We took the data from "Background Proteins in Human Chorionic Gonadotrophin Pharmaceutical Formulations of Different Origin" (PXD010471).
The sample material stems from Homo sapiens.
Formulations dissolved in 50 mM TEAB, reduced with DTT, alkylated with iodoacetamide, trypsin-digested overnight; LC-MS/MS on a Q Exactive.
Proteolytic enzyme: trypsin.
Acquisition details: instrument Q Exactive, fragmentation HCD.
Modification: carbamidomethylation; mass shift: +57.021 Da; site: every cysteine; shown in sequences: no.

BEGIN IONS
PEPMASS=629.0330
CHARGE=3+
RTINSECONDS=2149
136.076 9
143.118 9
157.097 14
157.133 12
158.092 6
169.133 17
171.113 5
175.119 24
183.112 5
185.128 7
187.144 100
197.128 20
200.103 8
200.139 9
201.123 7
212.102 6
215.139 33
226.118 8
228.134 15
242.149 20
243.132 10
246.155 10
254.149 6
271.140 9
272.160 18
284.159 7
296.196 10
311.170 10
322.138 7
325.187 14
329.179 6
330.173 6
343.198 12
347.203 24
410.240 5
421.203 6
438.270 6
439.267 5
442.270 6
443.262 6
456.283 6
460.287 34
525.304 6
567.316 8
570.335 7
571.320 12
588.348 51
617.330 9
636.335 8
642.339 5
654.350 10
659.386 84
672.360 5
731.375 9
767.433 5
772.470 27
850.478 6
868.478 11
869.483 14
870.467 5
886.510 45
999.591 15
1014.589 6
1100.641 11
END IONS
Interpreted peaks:
mz,ion
143.118,internal-LG-CO
157.133,internal-AL-CO
158.092,y1-NH3
171.113,internal-LG
175.119,y1
183.112,internal-SL-H2O
185.128,internal-AL
187.144,a2
197.128,b2-H2O
200.103,internal-AQ
200.139,internal-LN-CO
201.123,internal-SL
215.139,b2
228.134,internal-LN
242.149,internal-QL
243.132,internal-LE
246.155,y2
254.149,b3-H2O
272.160,b3
325.187,b4-H2O
330.173,y3-NH3
343.198,b4
347.203,y3
438.270,b5-H2O
442.270,y4-H2O
443.262,y4-NH3
456.283,b5
460.287,y4
567.316,b6-H2O
570.335,y5-H2O
571.320,y5-NH3
588.348,y5
654.350,b7-H2O
659.386,y6
672.360,b7
767.433,b8-H2O
772.470,y7
868.478,b9-H2O
869.483,y8-NH3
886.510,y8
1100.641,y10
Candidates:
1. TLGALESLTLNLAQLTAR (confidence 0.99)
PTMs: none
Molecular formula: C82H145N23O27
Precursor error: +4.8 ppm
Explained intensity: 79%
Bonds covered: 14 of 17
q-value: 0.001
Protein: Matrilin-4 (MATN4, O95460)
Residues: 593-610
Taxon: Homo sapiens
Measured neutral mass: 1884.077 Da
Order taken from the database: T1-L2, E6-S7, T9-L10